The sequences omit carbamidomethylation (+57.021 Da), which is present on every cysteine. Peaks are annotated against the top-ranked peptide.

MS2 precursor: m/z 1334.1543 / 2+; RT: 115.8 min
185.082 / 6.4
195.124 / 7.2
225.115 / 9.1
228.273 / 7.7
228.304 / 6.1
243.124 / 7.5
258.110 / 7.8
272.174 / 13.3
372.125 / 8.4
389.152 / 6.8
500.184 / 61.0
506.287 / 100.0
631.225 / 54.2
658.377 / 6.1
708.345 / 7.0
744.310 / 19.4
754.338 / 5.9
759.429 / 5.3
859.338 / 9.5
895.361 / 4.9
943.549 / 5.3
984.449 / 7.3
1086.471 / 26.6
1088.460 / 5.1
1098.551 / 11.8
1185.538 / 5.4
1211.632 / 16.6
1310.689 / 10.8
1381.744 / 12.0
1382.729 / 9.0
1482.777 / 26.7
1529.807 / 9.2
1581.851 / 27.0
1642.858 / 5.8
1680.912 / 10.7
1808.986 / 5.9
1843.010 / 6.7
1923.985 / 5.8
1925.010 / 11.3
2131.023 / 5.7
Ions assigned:
y2+: 272.174
y4+: 506.287
y6+: 708.345
y9+: 1098.551
y10+: 1211.632
y11+: 1310.689
y12+: 1381.744
y13+: 1482.777
y14+: 1581.851
y15+: 1680.912
y16+: 1808.986
y17+: 1923.985
b3+: 372.125
b4+: 500.184
b5+: 631.225
b6+: 744.310
b7+: 859.338
b9+: 1086.471
b10+: 1185.538
int EQ: 258.110
int MEQ: 389.152
Sequence: [-17.0265]-QMEQMLDQVVTAVLNYLSDPHPR [0.99]
Mods: cyclisation to pyroglutamate on the N-terminus | Molecular formula: C116H183N31O37S2 | Share of listed intensity explained: 77% | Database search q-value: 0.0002 | Taxon: Bombyx mori | Measured neutral mass: 2666.294 Da | Order not fixed by the main ion series: Q1-E3, N15-L17, S18-D19, P20-H21, P22-R23

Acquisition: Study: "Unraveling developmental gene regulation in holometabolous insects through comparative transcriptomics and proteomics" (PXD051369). The sample comes from Bombyx mori. The sample: material: whole animal; time: egg, freshly laid (white); stage: egg. The proteins had been digested by trypsin. Spectra were acquired by HCD fragmentation; the instrument was Orbitrap Exploris 480.